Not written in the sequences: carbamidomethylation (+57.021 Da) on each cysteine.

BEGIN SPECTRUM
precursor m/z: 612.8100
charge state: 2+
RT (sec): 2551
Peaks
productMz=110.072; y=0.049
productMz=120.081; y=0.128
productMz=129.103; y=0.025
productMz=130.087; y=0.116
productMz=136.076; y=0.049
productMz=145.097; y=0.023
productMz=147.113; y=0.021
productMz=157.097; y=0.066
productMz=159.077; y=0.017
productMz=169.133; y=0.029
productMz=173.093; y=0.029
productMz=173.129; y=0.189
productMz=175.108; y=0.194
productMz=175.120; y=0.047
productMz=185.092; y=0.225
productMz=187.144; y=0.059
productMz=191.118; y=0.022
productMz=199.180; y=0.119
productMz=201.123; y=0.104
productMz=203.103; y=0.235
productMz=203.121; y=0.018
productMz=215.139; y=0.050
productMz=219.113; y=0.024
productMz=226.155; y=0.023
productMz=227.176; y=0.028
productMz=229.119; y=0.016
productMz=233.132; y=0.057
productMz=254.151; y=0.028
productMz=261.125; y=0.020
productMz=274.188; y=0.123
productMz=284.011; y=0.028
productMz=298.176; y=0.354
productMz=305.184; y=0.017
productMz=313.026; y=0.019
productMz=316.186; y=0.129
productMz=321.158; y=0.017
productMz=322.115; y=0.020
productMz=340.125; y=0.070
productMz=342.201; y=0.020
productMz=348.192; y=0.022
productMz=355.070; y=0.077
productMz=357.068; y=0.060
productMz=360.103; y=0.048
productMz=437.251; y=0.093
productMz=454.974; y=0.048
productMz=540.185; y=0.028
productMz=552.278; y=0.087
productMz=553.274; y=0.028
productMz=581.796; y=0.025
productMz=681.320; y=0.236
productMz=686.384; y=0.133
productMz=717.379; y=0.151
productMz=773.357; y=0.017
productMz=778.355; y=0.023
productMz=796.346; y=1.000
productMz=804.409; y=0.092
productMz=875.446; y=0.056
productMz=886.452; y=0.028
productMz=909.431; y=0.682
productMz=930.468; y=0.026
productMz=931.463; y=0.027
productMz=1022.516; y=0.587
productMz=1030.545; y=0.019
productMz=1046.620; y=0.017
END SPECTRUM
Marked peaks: 175.120 is y1; 437.251 is y3; 552.278 is y4; 681.320 is y5; 796.346 is y6; 909.431 is y7; 1022.516 is y8; 203.103 is b2; 316.186 is b3; 321.158 is y2-NH3; 185.092 is b2-H2O; 298.176 is b3-H2O; 175.108 is a2; 187.144 is internal-TL-CO; 199.180 is internal-LI-CO; 201.123 is internal-ID-CO; 215.139 is internal-TL; 227.176 is internal-LI; 229.119 is internal-ID; 342.201 is internal-LID; 360.103 is internal-DED; 136.076 is Y immonium
Top candidate: TTLIDEDVYR, 0.99
Mods: none; Formula: C53H85N13O20; Precursor error: +1.7 ppm; Matched intensity: 68%; Backbone bonds with an ion: 7 of 9; From protein: Acidic fibroblast growth factor intracellular-binding protein (FIBP, O43427); Stretches of unproven order: V8-Y9

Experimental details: Origin (species): Homo sapiens. Ions fragmented via HCD.